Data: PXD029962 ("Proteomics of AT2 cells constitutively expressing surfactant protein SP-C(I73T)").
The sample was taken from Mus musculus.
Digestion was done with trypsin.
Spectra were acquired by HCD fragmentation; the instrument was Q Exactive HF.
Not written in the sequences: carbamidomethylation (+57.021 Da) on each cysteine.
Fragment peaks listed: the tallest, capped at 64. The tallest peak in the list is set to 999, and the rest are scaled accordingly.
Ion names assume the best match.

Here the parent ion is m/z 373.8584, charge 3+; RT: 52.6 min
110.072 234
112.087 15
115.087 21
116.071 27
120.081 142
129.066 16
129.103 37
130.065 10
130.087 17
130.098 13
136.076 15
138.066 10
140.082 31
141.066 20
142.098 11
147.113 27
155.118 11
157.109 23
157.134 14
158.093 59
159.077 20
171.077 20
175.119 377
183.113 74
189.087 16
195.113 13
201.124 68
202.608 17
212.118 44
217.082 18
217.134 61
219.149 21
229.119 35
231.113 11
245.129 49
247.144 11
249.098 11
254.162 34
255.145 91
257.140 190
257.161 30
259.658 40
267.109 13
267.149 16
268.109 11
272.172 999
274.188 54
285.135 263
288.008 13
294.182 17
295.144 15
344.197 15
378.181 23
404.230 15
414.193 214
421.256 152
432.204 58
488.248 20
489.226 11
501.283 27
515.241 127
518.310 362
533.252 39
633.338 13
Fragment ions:
175.12,y1 +R
272.17,y2 +P
488.25,y4 +TD
285.14,b2 +HF
432.20,b3 +F
533.25,b4 +T
157.11,y1-H2O
158.09,y1-NH3
254.16,y2-H2O
255.15,y2-NH3
414.19,b3-H2O
515.24,b4-H2O
257.14,a2
183.11,int(TV-H2O)
189.09,int(TD-CO)
201.12,int(TV)
217.08,int(TD)
267.15,int(FF-CO)
295.14,int(FF)
110.07,Imm-H
112.09,Imm-R-NH3
120.08,Imm-F
What it could be: {"HFFTVTDPR": "99%"}
Chemical formula: C52H74N14O14
Backbone bonds with an ion: 6 of 8
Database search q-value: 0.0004
Neutral mass: 1118.553 Da
Order taken from the database: H1-F2, T6-D7